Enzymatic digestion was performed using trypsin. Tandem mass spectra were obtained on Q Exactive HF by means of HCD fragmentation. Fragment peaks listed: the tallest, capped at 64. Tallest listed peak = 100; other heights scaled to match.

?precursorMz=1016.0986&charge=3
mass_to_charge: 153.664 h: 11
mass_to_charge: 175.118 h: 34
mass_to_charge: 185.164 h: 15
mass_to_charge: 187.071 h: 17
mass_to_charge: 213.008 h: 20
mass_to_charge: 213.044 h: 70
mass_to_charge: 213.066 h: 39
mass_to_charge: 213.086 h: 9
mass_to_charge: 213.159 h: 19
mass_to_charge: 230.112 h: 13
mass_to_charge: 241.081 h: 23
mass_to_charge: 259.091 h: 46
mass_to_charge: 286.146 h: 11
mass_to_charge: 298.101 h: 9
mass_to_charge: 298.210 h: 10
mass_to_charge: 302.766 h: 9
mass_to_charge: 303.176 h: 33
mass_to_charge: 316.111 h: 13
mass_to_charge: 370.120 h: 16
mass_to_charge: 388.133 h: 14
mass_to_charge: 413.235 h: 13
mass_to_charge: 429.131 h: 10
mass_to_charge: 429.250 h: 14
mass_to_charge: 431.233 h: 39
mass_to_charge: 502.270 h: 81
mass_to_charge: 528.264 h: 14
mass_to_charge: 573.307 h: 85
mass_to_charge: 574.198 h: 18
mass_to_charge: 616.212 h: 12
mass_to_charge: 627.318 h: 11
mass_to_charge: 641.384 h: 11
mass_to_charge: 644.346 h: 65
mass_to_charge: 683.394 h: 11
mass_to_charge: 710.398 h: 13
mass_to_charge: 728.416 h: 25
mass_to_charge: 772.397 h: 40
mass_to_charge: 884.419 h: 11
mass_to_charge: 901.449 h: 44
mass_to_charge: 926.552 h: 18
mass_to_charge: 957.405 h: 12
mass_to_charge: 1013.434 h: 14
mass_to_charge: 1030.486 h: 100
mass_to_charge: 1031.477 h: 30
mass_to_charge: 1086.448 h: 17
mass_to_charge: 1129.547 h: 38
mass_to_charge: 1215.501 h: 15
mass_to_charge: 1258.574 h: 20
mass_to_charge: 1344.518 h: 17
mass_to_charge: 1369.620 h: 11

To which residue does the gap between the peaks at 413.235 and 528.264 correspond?
Gap: 115.029 | Match: aspartate (D) | Residue mass: 115.027

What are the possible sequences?
VIEADGGGEEEEEGEEEEVEEQAAAQQR (very strong, 99%)

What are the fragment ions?
y9 = 1030.486, y5 = 573.307, y4 = 502.270, y6 = 644.346, int(EE) = 259.091, y8 = 901.449, y7 = 772.397, y3 = 431.233, y10 = 1129.547, y1 = 175.118, y2 = 303.176, int(EE-H2O) = 241.081, y11 = 1258.574, b2 = 213.159, int(AD) = 187.071, b11 = 1086.448, b13 = 1344.518, int(EEE-H2O) = 370.120, a2 = 185.164, b12 = 1215.501, b5 = 528.264, int(EEE) = 388.133, int(EAD) = 316.111, b4 = 413.235, b10 = 957.405, y2-NH3 = 286.146, y12-H2O = 1369.620, y8-NH3 = 884.419, y6-NH3 = 627.318, int(EAD-H2O) = 298.101

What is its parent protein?
HRDC domain-containing protein (CHLRE_12g512250v5, A0A2K3D2H5), residues 853 to 880.